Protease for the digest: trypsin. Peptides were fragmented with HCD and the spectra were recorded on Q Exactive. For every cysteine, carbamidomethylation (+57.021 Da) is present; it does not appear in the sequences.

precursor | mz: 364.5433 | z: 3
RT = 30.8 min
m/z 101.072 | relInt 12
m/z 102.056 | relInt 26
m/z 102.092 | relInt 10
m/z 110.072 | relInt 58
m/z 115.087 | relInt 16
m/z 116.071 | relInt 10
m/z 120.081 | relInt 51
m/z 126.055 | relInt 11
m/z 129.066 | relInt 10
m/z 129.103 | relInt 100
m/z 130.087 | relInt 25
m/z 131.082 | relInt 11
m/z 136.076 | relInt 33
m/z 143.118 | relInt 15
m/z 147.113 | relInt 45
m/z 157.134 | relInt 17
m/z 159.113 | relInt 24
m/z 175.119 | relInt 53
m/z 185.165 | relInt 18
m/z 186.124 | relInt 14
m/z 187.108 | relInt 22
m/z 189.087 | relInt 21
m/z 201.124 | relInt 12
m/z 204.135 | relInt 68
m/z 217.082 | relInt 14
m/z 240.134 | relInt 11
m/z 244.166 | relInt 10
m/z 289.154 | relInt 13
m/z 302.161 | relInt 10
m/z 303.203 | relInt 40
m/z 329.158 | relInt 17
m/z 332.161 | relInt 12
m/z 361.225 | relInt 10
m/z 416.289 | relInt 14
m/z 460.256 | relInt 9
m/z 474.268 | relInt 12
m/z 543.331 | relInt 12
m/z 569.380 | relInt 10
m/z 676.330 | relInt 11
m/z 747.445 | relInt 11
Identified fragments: y1 = 147.113, y2 = 204.135, y3 = 303.203, y4 = 416.289, y5^2 = 244.166, y7 = 747.445, b2 = 217.082, b6 = 676.330, y1-H2O = 129.103, y1-NH3 = 130.087, y2-H2O = 186.124, y2-NH3 = 187.108, a2 = 189.087, internal-PYA = 332.161, internal-KPYA = 460.256, immonium E = 102.056, immonium Y = 136.076
Suggested sequence: SEKPYALVGK
Est. probability: 0.99
Next best: nothing close
Modifications: none | Theoretical neutral mass: 1090.6023 Da | Mass error: +5.3 ppm | Bond coverage: 7 of 9 | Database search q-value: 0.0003 | Precursor neutral mass: 1090.608 Da